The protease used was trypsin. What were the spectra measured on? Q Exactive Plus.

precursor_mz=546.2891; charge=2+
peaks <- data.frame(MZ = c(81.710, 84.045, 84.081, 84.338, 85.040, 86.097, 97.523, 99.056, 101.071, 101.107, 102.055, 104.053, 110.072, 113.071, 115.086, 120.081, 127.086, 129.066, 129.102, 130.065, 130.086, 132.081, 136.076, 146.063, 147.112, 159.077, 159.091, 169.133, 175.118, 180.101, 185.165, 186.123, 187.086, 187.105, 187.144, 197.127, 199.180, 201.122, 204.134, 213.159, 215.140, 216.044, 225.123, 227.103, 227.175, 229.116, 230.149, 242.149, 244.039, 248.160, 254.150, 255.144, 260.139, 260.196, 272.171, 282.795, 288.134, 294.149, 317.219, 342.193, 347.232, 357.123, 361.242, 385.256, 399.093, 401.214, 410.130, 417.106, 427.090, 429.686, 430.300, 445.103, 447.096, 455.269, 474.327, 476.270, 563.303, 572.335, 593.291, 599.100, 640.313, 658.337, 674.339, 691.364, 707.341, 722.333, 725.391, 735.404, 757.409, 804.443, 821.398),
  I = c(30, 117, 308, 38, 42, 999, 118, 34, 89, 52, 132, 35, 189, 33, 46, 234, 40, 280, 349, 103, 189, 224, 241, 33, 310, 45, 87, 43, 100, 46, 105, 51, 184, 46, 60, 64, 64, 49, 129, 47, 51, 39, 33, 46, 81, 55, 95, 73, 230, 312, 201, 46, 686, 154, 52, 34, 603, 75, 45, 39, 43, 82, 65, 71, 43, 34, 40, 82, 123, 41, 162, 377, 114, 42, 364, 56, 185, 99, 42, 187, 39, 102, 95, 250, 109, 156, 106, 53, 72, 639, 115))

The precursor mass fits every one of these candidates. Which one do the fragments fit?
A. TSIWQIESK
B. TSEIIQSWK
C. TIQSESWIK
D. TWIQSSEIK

TWIQSSEIK, option D. Compare the matched b and y ions: 2 for A, 1 for B, 3 for C and 8 for D.

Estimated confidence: 0.99
Matched peaks: imm. L/I at 86.097, a2 at 260.139, y7 at 804.443, b2 at 288.134, y1-18 at 129.102, y1 at 147.112, imm. K-17 at 84.081, y6 at 691.364, y1-17 at 130.086, y5 at 563.303, y2 at 260.196, imm. E at 102.055, imm. E-18 at 84.045, y6-17 at 674.339, imm. Q at 101.071, imm. W at 159.091, y4 at 476.270, imm. K at 101.107, b3 at 401.214